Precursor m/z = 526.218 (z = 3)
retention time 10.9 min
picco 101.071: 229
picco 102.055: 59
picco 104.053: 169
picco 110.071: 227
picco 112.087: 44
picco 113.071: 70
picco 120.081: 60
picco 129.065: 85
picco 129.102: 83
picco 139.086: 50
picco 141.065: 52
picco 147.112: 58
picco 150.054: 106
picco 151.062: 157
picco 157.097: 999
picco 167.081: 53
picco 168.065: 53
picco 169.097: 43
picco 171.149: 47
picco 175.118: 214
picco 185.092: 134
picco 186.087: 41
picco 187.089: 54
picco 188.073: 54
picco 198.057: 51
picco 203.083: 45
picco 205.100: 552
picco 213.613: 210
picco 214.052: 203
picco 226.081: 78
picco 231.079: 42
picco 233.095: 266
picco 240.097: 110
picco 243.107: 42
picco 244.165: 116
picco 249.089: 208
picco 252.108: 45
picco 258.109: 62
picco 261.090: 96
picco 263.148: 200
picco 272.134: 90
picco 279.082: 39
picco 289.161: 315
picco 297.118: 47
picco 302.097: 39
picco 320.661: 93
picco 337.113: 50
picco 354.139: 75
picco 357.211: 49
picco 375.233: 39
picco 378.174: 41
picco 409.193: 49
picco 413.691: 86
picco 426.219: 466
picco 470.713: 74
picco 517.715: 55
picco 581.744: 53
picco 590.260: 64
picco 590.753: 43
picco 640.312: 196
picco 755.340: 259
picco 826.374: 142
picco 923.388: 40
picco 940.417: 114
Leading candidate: TM(ox)MEQNADDVHNR (moderate, 80%); TMM(ox)EQNADDVHNR (very low, 20%)
Protein: Apolipoprotein Eb (LOC106605689, A0A1S3RXT3) | Location: 170-182 | Organism: Salmo salar | Measured neutral mass: 1575.632 Da
Assigned peaks, assuming the first:
175.118  y1
289.161  y2
426.219  y3
213.613  y3^2
263.148  y4^2
640.312  y5
320.661  y5^2
755.340  y6
378.174  y6^2
826.374  y7
413.691  y7^2
940.417  y8
470.713  y8^2
249.089  b2
272.134  y2-NH3
409.193  y3-NH3
205.100  y3-NH3^2
923.388  y8-NH3
590.260  y10-H2O^2
590.753  y10-NH3^2
185.092  b2-CH4SO
231.079  b2-H2O
186.087  int(NA)
233.095  int(ME-CO)
240.097  int(EQ-H2O)
243.107  int(QN)
252.108  int(HN)
258.109  int(EQ)
261.090  int(ME)
279.082  int(M(ox)M)
302.097  int(ADD)
101.071  imm Q
102.055  imm E
104.053  imm M
110.071  imm H
112.087  imm R-NH3

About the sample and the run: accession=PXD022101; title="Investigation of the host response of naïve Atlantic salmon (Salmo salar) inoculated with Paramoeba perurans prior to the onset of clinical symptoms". The sample was obtained from Salmo salar. Sample details: material: blood serum. Digest: trypsin. Tandem mass spectra were obtained on Q Exactive by means of HCD fragmentation.